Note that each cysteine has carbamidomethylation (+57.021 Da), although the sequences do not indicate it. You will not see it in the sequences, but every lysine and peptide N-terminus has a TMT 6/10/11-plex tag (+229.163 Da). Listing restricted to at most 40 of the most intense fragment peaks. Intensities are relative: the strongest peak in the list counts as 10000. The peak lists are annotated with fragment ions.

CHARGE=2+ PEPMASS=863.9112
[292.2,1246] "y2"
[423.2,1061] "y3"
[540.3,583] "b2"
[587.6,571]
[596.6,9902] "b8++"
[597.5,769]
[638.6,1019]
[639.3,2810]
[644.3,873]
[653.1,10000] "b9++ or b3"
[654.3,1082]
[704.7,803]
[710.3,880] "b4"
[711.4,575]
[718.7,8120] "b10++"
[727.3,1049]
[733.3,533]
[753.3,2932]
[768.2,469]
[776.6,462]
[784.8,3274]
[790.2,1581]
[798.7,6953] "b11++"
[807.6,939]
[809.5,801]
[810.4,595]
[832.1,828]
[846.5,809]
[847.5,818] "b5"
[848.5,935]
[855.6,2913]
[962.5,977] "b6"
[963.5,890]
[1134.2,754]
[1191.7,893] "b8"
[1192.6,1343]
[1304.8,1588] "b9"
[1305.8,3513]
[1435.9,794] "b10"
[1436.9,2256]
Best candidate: FYLGHDNDIMCL (99%)
Molecular formula: C74[13C]4H116N17[15N]O22S2 | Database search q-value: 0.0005 | Cleavage: one end was not made by the enzyme | Order taken from the database: F1-Y2, L3-G4, N7-D8

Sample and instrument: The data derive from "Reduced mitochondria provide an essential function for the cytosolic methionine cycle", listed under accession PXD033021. Biological source: Paratrimastix pyriformis. Sample details: material: cells; tmt channels: differential centrifugation subcellular fractions (LOPIT). Proteins were digested with trypsin. Instrument: Orbitrap Fusion, CID. Expect fragment mass errors of up to 0.5 m/z.